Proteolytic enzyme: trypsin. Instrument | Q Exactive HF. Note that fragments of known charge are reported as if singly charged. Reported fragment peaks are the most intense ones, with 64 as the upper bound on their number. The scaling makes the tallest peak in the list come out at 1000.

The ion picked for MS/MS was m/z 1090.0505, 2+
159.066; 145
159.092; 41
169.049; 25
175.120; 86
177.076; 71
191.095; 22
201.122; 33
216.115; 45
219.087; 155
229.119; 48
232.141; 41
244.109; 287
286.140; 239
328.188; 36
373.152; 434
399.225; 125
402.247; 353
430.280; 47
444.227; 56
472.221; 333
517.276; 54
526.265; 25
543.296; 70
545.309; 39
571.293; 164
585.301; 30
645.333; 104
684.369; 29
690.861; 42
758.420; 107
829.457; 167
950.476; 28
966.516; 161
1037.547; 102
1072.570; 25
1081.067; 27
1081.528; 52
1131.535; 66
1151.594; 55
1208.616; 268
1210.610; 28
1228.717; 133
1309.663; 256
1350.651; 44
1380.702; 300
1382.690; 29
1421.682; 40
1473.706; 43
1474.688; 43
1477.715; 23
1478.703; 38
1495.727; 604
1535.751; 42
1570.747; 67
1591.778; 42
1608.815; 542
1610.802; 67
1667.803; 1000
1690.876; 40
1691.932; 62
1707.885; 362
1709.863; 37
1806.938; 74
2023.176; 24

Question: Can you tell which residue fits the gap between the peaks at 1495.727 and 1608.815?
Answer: Gap 113.088: leucine or isoleucine (L/I), residue mass 113.084.

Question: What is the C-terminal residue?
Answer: Arginine, written R.

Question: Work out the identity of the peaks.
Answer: 175.120 y1, 232.141 y2, 402.247 y4, 517.276 y5, 645.333 y6, 758.420 y7, 829.457 y8, 966.516 y9, 1037.547 y10, 1151.594 y11, 1208.616 y12, 1309.663 y13, 1380.702 y14, 690.861 y14 2+, 1495.727 y15, 1608.815 y16, 1707.885 y17, 1806.938 y18, 244.109 b2, 373.152 b3, 472.221 b4, 571.293 b5, 684.369 b6, 1350.651 b13, 1421.682 b14, 1477.715 y15-H2O, 1478.703 y15-NH3, 1591.778 y16-NH3, 1690.876 y17-NH3, 216.115 a2, 444.227 a4, 543.296 a5, 1081.528 precursor-NH3 2+, 201.122 int. EV-CO, 229.119 int. EV, 286.140 int. DGL, 328.188 int. EVV, 399.225 int. VIDA, 159.092 imm(W)

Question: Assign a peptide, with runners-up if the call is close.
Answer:
* GWEVVIDATGNAHAIQDGLGR | near certain